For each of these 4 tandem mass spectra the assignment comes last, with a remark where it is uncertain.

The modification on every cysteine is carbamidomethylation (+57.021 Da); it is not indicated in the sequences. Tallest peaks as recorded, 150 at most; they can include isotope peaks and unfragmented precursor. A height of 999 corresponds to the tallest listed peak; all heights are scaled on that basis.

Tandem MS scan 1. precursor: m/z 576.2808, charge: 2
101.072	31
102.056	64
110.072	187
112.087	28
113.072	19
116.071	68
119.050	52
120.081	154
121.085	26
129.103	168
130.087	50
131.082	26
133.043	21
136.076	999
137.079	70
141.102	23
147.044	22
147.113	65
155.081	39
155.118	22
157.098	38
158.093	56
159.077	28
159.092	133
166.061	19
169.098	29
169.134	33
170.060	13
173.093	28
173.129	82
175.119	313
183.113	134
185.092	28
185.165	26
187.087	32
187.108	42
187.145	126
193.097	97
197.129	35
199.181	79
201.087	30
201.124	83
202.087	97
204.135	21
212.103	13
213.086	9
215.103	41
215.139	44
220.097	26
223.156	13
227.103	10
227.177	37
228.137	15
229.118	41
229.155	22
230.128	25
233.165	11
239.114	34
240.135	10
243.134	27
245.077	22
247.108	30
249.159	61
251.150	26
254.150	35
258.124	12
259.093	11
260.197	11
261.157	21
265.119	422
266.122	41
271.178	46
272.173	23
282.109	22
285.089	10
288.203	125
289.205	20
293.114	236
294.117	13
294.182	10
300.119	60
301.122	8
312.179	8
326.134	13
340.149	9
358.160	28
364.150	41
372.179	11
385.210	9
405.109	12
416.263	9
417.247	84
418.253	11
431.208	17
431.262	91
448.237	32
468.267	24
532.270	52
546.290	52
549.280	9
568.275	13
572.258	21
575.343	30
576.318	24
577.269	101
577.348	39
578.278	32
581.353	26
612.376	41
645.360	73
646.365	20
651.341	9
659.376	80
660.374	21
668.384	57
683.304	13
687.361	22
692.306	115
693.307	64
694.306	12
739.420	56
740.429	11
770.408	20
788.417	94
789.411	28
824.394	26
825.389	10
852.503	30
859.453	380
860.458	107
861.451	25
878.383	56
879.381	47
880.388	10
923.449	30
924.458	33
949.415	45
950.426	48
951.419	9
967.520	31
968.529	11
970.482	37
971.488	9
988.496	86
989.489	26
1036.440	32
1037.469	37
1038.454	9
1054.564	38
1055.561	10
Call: YEAELDE[Methyl]IR, weak, 45% or YEAE[Methyl]LDEIR, very weak, 25% or YEAELD[Methyl]EIR, very weak, 20%
The site of the modification is ambiguous.
Explained peaks (top candidate):
- y(1) +R, 175.12
- y(2) +I, 288.20
- y(3) +E[Methyl], 431.26
- y(4) +D, 546.29
- y(5) +L, 659.38
- y(6) +E, 788.42
- y(7) +A, 859.45
- y(8) +E, 988.50
- b(2) +YE, 293.11
- b(3) +A, 364.15
- y(1)-NH3, 158.09
- y(2)-NH3, 271.18
- y(6)-H2O, 770.41
- y(8)-H2O, 970.48
- a(2), 265.12
- int. EA-CO, 173.09
- int. EA, 201.09
- int. LD-CO, 201.12
- int. EL-CO, 215.14
- int. LD, 229.12
- int. EL, 243.13
- int. DE[Methyl], 259.09
- int. ELD-H2O, 340.15
- int. ELD, 358.16
- int. LDE[Methyl], 372.18
- imm(E), 102.06
- imm(R-NH3), 112.09
- imm(Y), 136.08
- imm(Y) isotope, 137.08
- a(2) isotope, 266.12
- y(2) isotope, 289.21
- b(2) isotope, 294.12
- y(5) isotope, 660.37
- y(7) isotope, 860.46
- y(8)-H2O isotope, 971.49

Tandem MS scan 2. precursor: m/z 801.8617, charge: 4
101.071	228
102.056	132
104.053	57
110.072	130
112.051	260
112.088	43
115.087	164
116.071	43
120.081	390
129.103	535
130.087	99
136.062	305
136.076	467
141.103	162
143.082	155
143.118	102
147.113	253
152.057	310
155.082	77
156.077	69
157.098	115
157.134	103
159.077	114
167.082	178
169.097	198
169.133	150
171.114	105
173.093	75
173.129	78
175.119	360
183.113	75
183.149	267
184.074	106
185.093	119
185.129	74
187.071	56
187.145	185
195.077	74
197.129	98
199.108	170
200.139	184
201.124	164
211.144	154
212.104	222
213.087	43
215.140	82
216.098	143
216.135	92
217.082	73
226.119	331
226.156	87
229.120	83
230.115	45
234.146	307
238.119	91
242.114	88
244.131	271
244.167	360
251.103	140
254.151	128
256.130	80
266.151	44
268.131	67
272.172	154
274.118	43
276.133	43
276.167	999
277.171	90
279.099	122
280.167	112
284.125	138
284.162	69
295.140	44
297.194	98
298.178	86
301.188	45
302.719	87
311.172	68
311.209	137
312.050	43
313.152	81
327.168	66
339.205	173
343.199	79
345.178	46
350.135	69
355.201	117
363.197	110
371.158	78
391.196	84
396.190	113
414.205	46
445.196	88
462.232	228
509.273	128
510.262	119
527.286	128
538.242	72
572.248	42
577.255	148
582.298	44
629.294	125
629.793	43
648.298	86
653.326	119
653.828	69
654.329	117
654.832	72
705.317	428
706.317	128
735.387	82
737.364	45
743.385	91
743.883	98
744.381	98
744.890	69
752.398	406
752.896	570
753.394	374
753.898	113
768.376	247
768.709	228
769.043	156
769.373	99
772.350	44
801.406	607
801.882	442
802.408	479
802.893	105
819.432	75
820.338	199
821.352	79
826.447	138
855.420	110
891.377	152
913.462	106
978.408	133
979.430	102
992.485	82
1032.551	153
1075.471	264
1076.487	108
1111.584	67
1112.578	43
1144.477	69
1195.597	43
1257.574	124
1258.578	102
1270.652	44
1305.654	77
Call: AATISTPLSASNGLDYASQLS[Phospho]PSADGADADTR picked at isotope +1, moderate, 70% or AATISTPLSASN[Deamidated]GLDYAS[Phospho]QLSPSADGADADTR, very weak, 10% or none of these, very weak, 20%
Explained peaks (top candidate):
- y(1) +R, 175.12
- y(2) +T, 276.17
- y(3) +D, 391.20
- y(4) +A, 462.23
- y(5) +D, 577.26
- y(6) +A, 648.30
- y(7) +G, 705.32
- y(8) +D, 820.34
- y(9) +A, 891.38
- y(10) +S, 978.41
- y(11) +P, 1075.47
- y(11)^2, 538.24
- y(16)^2, 821.35
- b(2) +AA, 143.08
- b(3) +T, 244.13
- y(4)-NH3, 445.20
- y(12)-H3PO4, 1144.48
- y(13)-H3PO4, 1257.57
- y(13)-H3PO4^2, 629.29
- y(16)-H3PO4^2, 772.35
- b(3)-H2O, 226.12
- b(4)-H2O, 339.21
- b(6)-H2O, 527.29
- a(2), 115.09
- a(3), 216.14
- int. PSA-H2O, 238.12
- int. PSA, 256.13
- int. PLS-H2O, 280.17
- int. PLS, 298.18
- int. DYA, 350.14
- int. PSAD, 371.16
- imm(Q), 101.07
- imm(R-NH3), 112.09
- imm(Y), 136.08
- y(2) isotope, 277.17
- y(13)-H3PO4^2 isotope, 629.79
- y(7) isotope, 706.32
- y(13)-H3PO4 isotope, 1258.58

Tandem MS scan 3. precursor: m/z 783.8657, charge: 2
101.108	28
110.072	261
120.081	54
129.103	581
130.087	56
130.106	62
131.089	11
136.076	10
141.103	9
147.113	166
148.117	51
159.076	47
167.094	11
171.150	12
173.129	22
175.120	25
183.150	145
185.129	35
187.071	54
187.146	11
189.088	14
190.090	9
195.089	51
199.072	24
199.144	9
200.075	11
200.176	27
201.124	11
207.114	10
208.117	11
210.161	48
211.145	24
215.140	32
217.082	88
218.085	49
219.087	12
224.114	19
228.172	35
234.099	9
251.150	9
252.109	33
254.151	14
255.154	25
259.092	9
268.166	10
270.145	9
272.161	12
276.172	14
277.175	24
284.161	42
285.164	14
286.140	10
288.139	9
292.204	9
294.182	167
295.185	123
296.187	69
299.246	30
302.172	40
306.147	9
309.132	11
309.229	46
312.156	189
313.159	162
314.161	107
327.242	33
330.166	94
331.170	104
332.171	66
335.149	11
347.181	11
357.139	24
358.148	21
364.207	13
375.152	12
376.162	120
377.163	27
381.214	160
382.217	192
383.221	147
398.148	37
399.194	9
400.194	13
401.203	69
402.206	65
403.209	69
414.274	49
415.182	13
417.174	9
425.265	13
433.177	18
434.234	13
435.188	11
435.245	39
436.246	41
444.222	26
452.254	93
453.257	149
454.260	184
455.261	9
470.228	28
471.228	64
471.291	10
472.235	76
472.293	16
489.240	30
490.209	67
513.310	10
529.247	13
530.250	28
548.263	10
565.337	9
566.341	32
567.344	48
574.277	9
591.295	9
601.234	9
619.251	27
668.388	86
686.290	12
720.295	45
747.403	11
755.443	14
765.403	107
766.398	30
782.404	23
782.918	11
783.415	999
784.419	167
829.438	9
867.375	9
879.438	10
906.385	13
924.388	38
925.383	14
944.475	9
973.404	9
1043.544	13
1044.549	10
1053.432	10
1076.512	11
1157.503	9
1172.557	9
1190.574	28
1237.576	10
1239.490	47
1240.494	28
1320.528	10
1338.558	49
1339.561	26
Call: KVVGEEGFTEGGHGY picked at isotope +1, very strong, 99%
Share of listed intensity explained: 17%
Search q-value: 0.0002
Explained peaks:
- y(3) +HGY, 376.16
- y(4) +G, 433.18
- y(5) +G, 490.21
- y(6) +E, 619.25
- y(7) +T, 720.30
- y(8) +F, 867.38
- y(9) +G, 924.39
- y(10) +E, 1053.43
- y(12) +GE, 1239.49
- y(13) +V, 1338.56
- b(2) +KV, 228.17
- b(3) +V, 327.24
- b(5) +GE, 513.31
- b(10), 1076.51
- b(12) +GG, 1190.57
- y(6)-H2O, 601.23
- y(9)-H2O, 906.39
- b(2)-H2O, 210.16
- b(2)-NH3, 211.15
- b(3)-H2O, 309.23
- b(10)-NH3^2, 530.25
- b(12)-H2O, 1172.56
- a(1), 101.11
- a(2), 200.18
- a(3), 299.25
- int. GGH, 252.11
- int. VGE, 286.14
- int. GFT, 306.15
- int. GGHG, 309.13
- int. VGEE, 415.18
- int. EGFT, 435.19
- imm(H), 110.07
- imm(F), 120.08
- imm(Y), 136.08
- y(3) isotope, 377.16
- y(9) isotope, 925.38
- y(12) isotope, 1240.49
- y(13) isotope, 1339.56

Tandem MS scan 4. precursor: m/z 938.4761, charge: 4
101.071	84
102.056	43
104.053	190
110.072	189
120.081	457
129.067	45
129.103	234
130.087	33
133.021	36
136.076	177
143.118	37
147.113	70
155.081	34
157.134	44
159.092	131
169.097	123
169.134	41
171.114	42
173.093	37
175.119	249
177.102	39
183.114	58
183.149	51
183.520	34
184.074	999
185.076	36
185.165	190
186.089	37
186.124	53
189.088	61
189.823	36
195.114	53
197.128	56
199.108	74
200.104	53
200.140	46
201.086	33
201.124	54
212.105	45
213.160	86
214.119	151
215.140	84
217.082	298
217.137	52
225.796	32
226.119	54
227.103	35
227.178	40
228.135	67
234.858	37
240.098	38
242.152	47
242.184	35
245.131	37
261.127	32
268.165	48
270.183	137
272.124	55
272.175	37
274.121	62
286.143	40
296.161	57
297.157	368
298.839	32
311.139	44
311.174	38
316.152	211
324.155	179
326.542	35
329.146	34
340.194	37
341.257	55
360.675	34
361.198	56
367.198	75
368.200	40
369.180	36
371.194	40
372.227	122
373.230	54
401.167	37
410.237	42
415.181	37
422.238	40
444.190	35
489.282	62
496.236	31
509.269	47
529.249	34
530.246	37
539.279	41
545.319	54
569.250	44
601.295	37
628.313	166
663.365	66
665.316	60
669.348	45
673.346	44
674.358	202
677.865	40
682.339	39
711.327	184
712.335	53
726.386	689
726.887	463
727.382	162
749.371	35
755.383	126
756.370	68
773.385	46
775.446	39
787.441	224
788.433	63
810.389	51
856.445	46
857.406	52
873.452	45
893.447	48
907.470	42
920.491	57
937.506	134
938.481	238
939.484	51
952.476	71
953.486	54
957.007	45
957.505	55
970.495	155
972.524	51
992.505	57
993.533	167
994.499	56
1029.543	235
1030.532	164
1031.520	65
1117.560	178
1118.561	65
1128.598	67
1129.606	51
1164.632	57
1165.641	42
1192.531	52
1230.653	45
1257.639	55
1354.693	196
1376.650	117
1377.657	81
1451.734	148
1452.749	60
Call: VEYHVQTIFMQPAQIEGDVLPPEVGNAIEALWR picked at isotope +1, strong, 90% or VEYHVQTIFMQPAQ[Deamidated]IEGDVLPPEVGNAIEALWR, very weak, 5%
A deamidated peptide is hard to tell from a heavier isotope of the unmodified one.
Share of listed intensity explained: 46%
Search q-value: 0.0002
Explained peaks (top candidate):
- y(1) +R, 175.12
- y(2) +W, 361.20
- y(4) +AL, 545.32
- y(5) +E, 674.36
- y(6) +I, 787.44
- y(8) +NA, 972.52
- y(9) +G, 1029.54
- y(10) +V, 1128.60
- y(11) +E, 1257.64
- y(12) +P, 1354.69
- y(12)^2, 677.87
- y(13) +P, 1451.73
- y(13)^2, 726.39
- b(5), 628.31
- b(6) +Q, 756.37
- b(7) +T, 857.41
- b(8) +I, 970.50
- b(9) +F, 1117.56
- b(11) +MQ, 1376.65
- b(15)^2, 893.45
- y(12)-NH3^2, 669.35
- y(19)-H2O^2, 1030.53
- b(8)-H2O, 952.48
- a(2), 201.12
- int. GDV, 272.12
- int. QPA, 297.16
- int. PPE, 324.16
- int. QIE, 371.19
- int. EGDV, 401.17
- int. PAQI, 410.24
- int. IEGD, 415.18
- int. PAQIE, 539.28
- imm(Q), 101.07
- imm(E), 102.06
- imm(M), 104.05
- imm(H), 110.07
- imm(F), 120.08
- imm(Y), 136.08
- imm(W), 159.09
- y(13)^2 isotope, 726.89
- y(13)^2 2nd isotope, 727.38
- b(8)-H2O isotope, 953.49
- b(9) isotope, 1118.56
- y(10) isotope, 1129.61
- b(11) isotope, 1377.66
- y(13) isotope, 1452.75

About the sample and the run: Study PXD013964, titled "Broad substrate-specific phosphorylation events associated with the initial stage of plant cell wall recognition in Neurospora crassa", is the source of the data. The material is from Neurospora crassa. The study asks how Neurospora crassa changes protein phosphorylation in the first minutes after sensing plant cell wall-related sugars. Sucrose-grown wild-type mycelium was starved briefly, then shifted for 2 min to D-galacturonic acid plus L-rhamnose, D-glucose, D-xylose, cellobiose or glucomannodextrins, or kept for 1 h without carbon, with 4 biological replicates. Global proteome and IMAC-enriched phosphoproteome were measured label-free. Proteins were digested with trypsin. Instrument: Q Exactive.